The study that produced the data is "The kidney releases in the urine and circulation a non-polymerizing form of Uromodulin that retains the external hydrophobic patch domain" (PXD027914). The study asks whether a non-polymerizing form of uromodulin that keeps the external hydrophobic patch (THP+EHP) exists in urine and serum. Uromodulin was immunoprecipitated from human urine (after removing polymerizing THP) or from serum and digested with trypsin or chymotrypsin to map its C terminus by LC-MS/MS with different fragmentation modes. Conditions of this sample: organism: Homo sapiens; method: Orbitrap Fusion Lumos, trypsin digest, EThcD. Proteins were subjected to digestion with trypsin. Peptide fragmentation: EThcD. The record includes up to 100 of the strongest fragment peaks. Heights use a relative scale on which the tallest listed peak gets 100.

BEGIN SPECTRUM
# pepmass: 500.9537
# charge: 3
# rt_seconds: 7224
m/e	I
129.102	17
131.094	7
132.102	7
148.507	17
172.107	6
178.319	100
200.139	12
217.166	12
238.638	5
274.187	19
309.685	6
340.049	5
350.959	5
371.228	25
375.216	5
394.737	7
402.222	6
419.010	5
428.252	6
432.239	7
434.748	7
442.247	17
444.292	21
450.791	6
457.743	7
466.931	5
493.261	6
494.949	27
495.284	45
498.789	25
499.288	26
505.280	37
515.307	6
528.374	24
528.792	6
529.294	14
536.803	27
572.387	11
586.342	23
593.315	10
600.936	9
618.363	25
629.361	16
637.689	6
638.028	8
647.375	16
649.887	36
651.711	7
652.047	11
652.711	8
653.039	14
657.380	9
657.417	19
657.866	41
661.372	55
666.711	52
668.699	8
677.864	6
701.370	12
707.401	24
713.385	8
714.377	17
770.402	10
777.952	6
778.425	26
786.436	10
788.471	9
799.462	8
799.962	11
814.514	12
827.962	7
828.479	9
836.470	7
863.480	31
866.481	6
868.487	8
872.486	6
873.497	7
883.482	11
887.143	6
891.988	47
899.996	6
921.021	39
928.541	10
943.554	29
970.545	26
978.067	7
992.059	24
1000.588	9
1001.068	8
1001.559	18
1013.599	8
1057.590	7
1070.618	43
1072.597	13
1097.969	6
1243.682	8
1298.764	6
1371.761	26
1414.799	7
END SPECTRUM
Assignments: 505.280 y5, 618.363 y6, 309.685 y6++, 788.471 y8, 394.737 y8++, 131.094 z1, 432.239 z4, 873.497 z9, 1001.559 z10, 1243.682 z12, 713.385 b6, 770.402 b7, 883.482 b8, 629.361 c5, 1013.599 c9, 1070.618 c10, 1371.761 c13, 129.102 y1-H2O, 872.486 y9-NH3, 494.949 p-H2O+++, 495.284 p-H2O+++ isotope
Hits:
1. QILEQTGLLGMIGK, probability 99%
Molecular formula: C66H117N17O20S; Monoisotopic mass: 1499.8382 Da; Precursor error: +0.7 ppm; Matched intensity: 22%; Observed mass: 1499.839 Da